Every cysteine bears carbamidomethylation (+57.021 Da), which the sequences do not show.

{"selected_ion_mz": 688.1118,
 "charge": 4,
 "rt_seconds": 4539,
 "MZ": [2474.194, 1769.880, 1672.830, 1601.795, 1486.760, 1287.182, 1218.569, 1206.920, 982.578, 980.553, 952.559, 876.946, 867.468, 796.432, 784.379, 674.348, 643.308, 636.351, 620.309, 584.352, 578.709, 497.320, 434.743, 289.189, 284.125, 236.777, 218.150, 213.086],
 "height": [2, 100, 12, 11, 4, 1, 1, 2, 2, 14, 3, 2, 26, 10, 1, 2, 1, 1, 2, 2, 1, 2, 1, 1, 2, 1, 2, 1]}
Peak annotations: 218.150: y2 | 289.189: y3 | 1486.760: y16 | 1601.795: y17 | 1672.830: y18 | 1769.880: y19 | 497.320: b4 | 584.352: b5 | 796.432: b7 | 867.468: b8 | 980.553: b9 | 643.308: y7-17 | 952.559: a9 | 213.086: internal-PD | 284.125: internal-PDA
Assignment: RIVQSPDAIPADSEAGRAALAQGGEAAK
Estimated probability: 90%
Monoisotopic mass: 2748.4155 Da; Cleavages seen: 10 of 27; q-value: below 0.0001; Order taken from the database: R1-Q4, P6-D7, S13-E25, A27-K28

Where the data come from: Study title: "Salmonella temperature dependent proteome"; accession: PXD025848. The sample material stems from Salmonella enterica subsp. enterica serovar Typhimurium str. 14028S. Conditions of this sample: strain: 14028s (NCTC 12023); genotype: wild type; material: whole cell lysate; treatment: growth temperature 20 °C; medium: LB medium. Protease: trypsin. Acquired on Q Exactive.